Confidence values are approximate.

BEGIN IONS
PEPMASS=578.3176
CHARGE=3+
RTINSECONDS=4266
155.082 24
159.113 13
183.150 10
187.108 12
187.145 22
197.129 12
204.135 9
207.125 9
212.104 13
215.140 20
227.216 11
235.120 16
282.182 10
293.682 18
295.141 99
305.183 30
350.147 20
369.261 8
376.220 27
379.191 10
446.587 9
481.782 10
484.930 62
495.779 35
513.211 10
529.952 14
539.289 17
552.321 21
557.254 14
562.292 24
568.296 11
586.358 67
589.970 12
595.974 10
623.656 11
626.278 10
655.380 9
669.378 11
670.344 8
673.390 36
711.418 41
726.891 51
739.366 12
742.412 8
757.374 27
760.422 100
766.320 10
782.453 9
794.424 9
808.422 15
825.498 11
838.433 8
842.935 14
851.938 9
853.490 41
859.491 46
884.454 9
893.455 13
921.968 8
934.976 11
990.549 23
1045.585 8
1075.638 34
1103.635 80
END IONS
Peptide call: LTESGSLSVVSSPLATGK
ID confidence: 0.99
PTMs: none | Elemental formula: C74H129N19O28 | Calculated mass: 1731.9254 Da | Mass error: +3.2 ppm | Explained intensity: 35% | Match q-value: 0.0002 | Organism: Danio rerio | Observed mass: 1731.931 Da | Stretches of unproven order: L1-T2, E3-L7, S8-V9, P13-L14, G17-K18
Labelled peaks:
ion	m/z
y2	204.14
y3	305.18
y4	376.22
y6	586.36
y6^2	293.68
y7	673.39
y8	760.42
y9	859.49
y11	1045.59
b2	215.14
y2-NH3	187.11
y7-H2O	655.38
y8-H2O	742.41
b2-H2O	197.13
b6-H2O	557.25
b7-H2O	670.34
b8-H2O	757.37
a2	187.15
int. PLA	282.18

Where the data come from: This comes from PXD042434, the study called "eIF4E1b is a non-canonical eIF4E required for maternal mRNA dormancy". Species sampled: Danio rerio. The proteins had been digested by trypsin. Ion dissociation was performed by HCD.